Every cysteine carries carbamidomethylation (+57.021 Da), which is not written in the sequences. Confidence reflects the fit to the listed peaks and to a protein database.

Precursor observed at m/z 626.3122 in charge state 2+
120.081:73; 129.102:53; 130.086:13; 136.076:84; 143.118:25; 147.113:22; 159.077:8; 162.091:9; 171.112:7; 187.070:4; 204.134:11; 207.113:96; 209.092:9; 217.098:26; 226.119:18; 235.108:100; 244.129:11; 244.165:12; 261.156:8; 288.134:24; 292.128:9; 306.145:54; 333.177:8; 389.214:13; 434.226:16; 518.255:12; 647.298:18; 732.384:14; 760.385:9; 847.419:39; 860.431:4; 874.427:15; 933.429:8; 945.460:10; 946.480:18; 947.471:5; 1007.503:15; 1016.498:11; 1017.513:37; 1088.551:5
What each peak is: 129.102: y1-H2O, 130.086: y1-NH3, 136.076: imm Y, 143.118: int AV-CO, 147.113: y1, 159.077: int DA-CO, 171.112: int AV, 187.070: int DA, 204.134: y2, 207.113: a2, 217.098: b2-H2O, 235.108: b2, 288.134: b3-H2O, 306.145: b3, 333.177: y3, 434.226: y4, 732.384: y7, 847.419: y8, 946.480: y9, 1017.513: y10, 1088.551: y11
Proposed sequence: YAAVDANLTEGK, 99%
Modified residues: none
Monoisotopic mass: 1250.6143 Da
Bond coverage: 9 of 11
Precursor neutral mass: 1250.610 Da
Stretches of unproven order: A6-L8

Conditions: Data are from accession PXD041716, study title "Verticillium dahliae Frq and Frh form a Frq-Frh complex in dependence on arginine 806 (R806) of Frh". The biological source of the sample is Verticillium dahliae JR2. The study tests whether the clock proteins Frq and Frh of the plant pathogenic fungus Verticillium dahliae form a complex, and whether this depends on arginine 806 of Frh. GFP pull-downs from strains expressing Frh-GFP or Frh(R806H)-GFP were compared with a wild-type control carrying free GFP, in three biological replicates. Proteins were subjected to digestion with trypsin. Instrument for these spectra: Q Exactive HF. These are deconvoluted peaks, so an ion of higher charge, the precursor included, can appear at its 1+ m/z.